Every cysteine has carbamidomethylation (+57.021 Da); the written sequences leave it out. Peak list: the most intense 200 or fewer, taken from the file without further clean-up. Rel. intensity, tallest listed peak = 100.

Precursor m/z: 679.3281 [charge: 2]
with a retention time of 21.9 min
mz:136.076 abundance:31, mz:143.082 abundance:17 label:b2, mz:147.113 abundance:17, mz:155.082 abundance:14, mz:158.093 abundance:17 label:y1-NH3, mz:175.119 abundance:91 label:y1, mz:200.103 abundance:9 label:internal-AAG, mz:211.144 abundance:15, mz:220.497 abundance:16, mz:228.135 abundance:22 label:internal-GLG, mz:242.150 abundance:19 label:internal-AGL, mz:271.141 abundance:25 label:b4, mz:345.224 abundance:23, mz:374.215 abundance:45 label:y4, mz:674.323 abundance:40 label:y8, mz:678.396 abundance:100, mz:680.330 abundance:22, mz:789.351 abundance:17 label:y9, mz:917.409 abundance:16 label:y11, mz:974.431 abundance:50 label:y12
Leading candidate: AAAGLGGADGGADGAAR
How sure: 0.99
PTMs: none; Matched intensity: 61%; Precursor neutral mass: 1356.642 Da

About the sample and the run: The biological material was derived from Equus caballus. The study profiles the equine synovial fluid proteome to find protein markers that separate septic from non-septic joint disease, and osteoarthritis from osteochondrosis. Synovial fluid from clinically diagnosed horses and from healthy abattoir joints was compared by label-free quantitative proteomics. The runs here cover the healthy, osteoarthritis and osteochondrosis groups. Recorded for this sample: material: synovial fluid; health: healthy; collection: post mortem, abattoir; extract: ProteoMiner low-abundance protein enrichment, on-bead tryptic digest. The peptides result from digestion with trypsin. Mass spectrometer: Q Exactive.